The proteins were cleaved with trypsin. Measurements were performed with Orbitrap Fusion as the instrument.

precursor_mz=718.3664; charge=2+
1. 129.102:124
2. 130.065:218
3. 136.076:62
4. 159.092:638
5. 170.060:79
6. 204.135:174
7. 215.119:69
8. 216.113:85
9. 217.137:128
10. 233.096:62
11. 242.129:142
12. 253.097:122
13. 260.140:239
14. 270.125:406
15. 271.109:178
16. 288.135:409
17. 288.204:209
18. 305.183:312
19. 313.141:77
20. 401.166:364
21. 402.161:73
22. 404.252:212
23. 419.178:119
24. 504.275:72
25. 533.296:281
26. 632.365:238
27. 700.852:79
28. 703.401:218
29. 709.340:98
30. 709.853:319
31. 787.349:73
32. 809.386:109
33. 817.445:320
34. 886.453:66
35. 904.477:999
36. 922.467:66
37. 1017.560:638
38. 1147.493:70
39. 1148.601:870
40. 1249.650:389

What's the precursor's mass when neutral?
By the relation M = (m/z − 1.00728) × 2, M is 1434.718 Da.

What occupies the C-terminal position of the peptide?
Lysine, symbol K.

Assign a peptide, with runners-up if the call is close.
WTMLSNAVEVTGK
Certainty: secure

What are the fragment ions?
{"129.102": "y1-H2O", "159.092": "W immonium", "204.135": "y2", "233.096": "internal TM", "260.140": "a2", "270.125": "b2-H2O", "288.135": "b2", "305.183": "y3", "401.166": "b3-H2O", "404.252": "y4", "419.178": "b3", "533.296": "y5", "632.365": "y6", "703.401": "y7", "709.853": "p-NH3(2+)", "787.349": "b7-NH3", "817.445": "y8", "904.477": "y9", "1017.560": "y10", "1148.601": "y11", "1249.650": "y12"}

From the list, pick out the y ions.
y2, y3, y4, y5, y6, y7, y8, y9, y10, y11 and y12.

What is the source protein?
Alpha-1B-glycoprotein (A1bg, Q19LI2), residues 114 to 126.